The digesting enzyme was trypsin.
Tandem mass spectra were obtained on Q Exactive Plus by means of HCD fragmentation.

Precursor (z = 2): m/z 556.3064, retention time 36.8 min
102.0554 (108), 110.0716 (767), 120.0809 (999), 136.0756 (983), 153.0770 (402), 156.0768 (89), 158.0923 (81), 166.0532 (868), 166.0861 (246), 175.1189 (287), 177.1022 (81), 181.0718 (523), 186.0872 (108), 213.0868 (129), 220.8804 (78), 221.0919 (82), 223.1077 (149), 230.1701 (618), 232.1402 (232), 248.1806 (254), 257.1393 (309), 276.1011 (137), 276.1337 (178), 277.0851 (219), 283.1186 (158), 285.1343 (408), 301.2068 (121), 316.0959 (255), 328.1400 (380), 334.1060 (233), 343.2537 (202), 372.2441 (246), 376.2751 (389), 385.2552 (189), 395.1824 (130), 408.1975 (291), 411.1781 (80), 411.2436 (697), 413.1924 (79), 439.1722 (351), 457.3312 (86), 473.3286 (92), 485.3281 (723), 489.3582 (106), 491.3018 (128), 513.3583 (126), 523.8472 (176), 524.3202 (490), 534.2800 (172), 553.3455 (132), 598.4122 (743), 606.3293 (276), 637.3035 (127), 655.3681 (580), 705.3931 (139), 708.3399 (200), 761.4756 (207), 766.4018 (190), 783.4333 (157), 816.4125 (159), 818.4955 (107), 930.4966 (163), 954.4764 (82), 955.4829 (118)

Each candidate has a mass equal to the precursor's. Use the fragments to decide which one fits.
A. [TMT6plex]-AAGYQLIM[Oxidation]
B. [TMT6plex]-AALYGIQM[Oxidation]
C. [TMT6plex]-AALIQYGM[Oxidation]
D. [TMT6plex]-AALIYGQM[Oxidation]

Which one? D, [TMT6plex]-AALIYGQM[Oxidation]. Count the b and y ions that match: 3 for A, 5 for B, 5 for C and 7 for D.

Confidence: 99%
What each peak is: {"y1-CH4SO": 102.06, "Y immonium": 136.08, "y1": 166.05, "tag ion": 230.17, "y2-H2O": 276.10, "y2-NH3": 277.09, "b1": 301.21, "y3-NH3": 334.11, "b2": 372.24, "a3": 457.33, "b3": 485.33, "b4": 598.41, "b5": 761.48, "b6": 818.50}